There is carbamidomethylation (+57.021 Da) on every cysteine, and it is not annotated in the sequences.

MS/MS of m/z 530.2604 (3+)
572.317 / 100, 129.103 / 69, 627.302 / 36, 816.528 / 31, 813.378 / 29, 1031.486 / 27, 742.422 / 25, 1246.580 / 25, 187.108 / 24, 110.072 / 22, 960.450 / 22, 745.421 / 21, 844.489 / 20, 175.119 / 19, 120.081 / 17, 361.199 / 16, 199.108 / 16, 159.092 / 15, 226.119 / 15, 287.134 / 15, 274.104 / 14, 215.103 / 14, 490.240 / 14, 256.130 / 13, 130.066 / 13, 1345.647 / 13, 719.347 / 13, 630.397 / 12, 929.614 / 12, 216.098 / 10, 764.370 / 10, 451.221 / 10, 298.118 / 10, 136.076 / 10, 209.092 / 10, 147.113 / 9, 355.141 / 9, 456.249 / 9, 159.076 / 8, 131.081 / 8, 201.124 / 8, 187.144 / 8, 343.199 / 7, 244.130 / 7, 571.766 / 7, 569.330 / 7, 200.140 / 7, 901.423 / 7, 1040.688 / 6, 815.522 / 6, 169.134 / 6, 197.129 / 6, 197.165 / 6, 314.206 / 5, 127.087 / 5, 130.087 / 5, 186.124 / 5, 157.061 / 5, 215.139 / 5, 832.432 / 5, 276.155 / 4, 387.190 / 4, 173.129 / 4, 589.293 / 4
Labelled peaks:
175.119,y1
361.199,y2
490.240,y3
627.302,y4
813.378,y5
960.450,y6
1031.486,y7
1246.580,y9
1345.647,y10
244.130,b2
343.199,b3
571.766,y8-NH3 2+
226.119,b2-H2O
287.134,internal-SQA
110.072,imm. H
120.081,imm. F
159.092,imm. W
Best match: DKVSQAFWHEWR [0.99]
Elemental formula: C74H101N21O19 | Calculated monoisotopic mass: 1587.7583 Da | Bond coverage: 9 of 11 | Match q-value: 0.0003

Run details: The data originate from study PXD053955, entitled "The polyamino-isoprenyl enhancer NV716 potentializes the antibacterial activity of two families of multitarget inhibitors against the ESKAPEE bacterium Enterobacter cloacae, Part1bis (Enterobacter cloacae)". Organism(s): Enterobacter cloacae. The sample: strain: ATCC 23355; material: cell lysate; extract: streptavidin enrichment of click-labelled proteins. Proteolytic enzyme: trypsin. Note that the instrument was Q Exactive Plus. The peak lists were processed by MaxQuant, which moves fragments of known charge to their 1+ m/z.